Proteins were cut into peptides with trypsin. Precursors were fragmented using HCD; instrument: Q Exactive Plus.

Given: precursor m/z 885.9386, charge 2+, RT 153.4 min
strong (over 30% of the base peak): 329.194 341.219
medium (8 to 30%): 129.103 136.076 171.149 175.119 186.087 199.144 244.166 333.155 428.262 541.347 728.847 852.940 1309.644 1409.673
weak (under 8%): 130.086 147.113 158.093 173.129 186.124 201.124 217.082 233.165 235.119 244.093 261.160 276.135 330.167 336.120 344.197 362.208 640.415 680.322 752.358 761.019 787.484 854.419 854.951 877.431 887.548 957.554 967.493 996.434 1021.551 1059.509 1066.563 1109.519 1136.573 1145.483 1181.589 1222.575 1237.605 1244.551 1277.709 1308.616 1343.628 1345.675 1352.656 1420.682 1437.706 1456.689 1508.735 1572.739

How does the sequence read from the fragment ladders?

For the precursor at m/z 885.9386 in charge state 2+, the neutral mass is 1769.863 Da.

y-ion ladder, read starting at the C-terminus, from H2O plus a proton (19.018):
y1 175.119: +156.101 = R
y3 329.194: +154.075 = a gap (could be G + P, in either order)
y4 428.262: +99.068 = V
y5 541.347: +113.085 = L/I
y6 640.415: +99.068 = V
y7 787.484: +147.069 = F
y9 1021.551: +234.067 = a gap (could be M(+15.99) + S, in either order)
y10 1136.573: +115.022 = D
y12 1352.656: +216.083 = a gap (could be D + T, or E + S, in either order)
y13 1409.673: +57.017 = G
y14 1572.739: +163.066 = Y
Intact peptide (MH+) less the final y ion: 198.13 = maybe V + V

Here is the b series, read from the N-terminus and starting from a proton (1.007):
b2 199.144: +198.137 = maybe V + V
b3 362.208: +163.064 = Y
b(n) 1343.628: +981.420 = an unread stretch

The steps fix [198.137 Da]YG[216.083 Da]D[234.067 Da]FVLV[154.075 Da]R, where a mass stands for residues that they leave open. I and L are not distinguished.

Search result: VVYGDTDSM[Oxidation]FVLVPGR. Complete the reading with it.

198.137 Da is VV, whose residues add up to 198.137.
216.083 Da is DT, whose residues add up to 216.075.
234.067 Da is SM[Oxidation], whose residues add up to 234.067.
154.075 Da is PG, whose residues add up to 154.074.
Peptide mass: 1769.866 Da (calculated).

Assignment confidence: 0.99
Interpreted peaks: y1 175.12; y3 329.19; y4 428.26; y5 541.35; y6 640.42; y7 787.48; y9 1021.55; y10 1136.57; y12 1352.66; y13 1409.67; y14 1572.74; b2 199.14; b3 362.21; b12 1343.63; y1-17 158.09; y9-64 957.55; y13-64 1345.68; y14-64 1508.74; b3-18 344.20; a2 171.15; precursor-17^2 877.43; DT internal 217.08; YGD internal 336.12; imm(Y) 136.08